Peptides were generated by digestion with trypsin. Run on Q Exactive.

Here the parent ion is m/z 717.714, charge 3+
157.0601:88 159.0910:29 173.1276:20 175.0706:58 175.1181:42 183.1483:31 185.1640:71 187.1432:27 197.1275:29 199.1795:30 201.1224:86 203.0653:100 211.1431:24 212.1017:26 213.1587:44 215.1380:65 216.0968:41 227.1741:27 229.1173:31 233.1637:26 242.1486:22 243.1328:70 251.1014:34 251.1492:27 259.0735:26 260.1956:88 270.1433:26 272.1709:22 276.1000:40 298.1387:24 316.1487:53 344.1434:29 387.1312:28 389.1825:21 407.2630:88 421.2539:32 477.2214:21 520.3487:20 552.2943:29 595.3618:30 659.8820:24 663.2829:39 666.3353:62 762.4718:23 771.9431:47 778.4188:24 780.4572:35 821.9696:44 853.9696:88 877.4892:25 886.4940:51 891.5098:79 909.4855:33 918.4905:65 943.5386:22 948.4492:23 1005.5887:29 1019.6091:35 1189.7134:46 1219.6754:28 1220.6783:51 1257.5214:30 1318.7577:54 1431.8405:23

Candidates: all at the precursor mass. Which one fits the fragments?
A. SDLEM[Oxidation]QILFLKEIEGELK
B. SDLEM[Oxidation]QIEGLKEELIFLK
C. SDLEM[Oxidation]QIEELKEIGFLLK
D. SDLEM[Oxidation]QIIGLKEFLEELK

The answer is B, SDLEM[Oxidation]QIEGLKEELIFLK. Matched fragment ions of the b and y series: 9 for A, 16 for B, 13 for C and 9 for D.

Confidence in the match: very high
Fragment assignments:
a2: 175.07
b2: 203.07
y2: 260.20
b3-H2O: 298.14
b3: 316.15
internal M[Oxidation]QI: 389.18
y3: 407.26
y4: 520.35
y10²⁺: 595.36
y11²⁺: 659.88
y6: 762.47
y13-NH3²⁺: 771.94
y13²⁺: 780.46
y14-CH4SO²⁺: 821.97
y14²⁺: 853.97
y15-CH4SO²⁺: 886.49
y7: 891.51
y15-H2O²⁺: 909.49
y15²⁺: 918.49
y8: 1019.61
y10: 1189.71
y11: 1318.76
y12: 1431.84
Probably mixed in: DDLFNTNATIVATLADAC[Carbamidomethyl]AR (3+, m/z 718.02): y1 175.12, b3 344.14, y4 477.22, y6 663.28, y9 948.45